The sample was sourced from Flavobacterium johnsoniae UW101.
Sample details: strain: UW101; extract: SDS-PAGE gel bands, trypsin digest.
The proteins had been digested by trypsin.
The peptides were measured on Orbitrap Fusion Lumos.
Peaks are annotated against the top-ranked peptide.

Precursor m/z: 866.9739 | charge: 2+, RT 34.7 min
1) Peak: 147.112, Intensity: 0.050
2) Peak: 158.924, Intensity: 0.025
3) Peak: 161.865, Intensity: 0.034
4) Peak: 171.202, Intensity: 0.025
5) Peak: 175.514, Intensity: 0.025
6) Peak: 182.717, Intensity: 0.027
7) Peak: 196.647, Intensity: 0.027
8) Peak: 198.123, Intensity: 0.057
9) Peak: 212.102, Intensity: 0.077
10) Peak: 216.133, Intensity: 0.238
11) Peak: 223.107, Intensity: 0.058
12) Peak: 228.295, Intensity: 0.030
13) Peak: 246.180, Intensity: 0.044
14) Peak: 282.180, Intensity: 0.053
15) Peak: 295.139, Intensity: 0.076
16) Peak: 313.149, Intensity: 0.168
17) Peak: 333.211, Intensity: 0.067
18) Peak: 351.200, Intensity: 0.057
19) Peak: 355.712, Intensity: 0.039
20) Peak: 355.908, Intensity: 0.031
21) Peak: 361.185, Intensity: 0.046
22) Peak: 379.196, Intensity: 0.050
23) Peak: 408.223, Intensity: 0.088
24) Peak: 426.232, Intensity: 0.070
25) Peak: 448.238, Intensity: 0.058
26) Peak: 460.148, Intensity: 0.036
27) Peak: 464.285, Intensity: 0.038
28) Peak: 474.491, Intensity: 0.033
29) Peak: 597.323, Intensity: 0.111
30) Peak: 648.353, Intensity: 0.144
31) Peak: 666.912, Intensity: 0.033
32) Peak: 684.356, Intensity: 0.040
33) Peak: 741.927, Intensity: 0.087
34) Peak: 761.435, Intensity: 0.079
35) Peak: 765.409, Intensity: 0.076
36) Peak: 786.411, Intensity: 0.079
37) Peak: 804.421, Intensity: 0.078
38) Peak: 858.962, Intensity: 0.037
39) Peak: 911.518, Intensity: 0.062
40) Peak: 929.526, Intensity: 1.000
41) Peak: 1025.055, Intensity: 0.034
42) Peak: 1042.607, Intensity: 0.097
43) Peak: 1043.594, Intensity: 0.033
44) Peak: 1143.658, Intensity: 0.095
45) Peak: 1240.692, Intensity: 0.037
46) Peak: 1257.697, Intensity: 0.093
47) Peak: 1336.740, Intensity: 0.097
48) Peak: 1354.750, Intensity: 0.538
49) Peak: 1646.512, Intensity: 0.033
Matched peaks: y1 = 147.11 | y2 = 246.18 | y3 = 333.21 | y4 = 448.24 | y6 = 648.35 | y7 = 761.44 | y9 = 929.53 | y10 = 1042.61 | y11 = 1143.66 | y12 = 1257.70 | y13 = 1354.75 | y14++ = 741.93 | b3 = 379.20 | b7 = 804.42 | y8-NH3++ = 408.22 | y9-H2O = 911.52 | y13-H2O = 1336.74 | b3-H2O = 361.19 | b7-H2O = 786.41 | a2 = 223.11 | a3 = 351.20 | int. SK-H2O = 198.12 | int. PN = 212.10 | int. SK = 216.13 | int. IPA = 282.18 | int. PNT-H2O = 295.14 | int. PNT = 313.15 | int. PNTI = 426.23 | int. PAISID = 597.32
Sequences that fit:
1. YSKPNTIPAISIDSVK (0.99)
Matched intensity: 85%
Source protein: histidine kinase (Fjoh_2316, A5FHH5)
Position in protein: 490-505
Precursor neutral mass: 1731.933 Da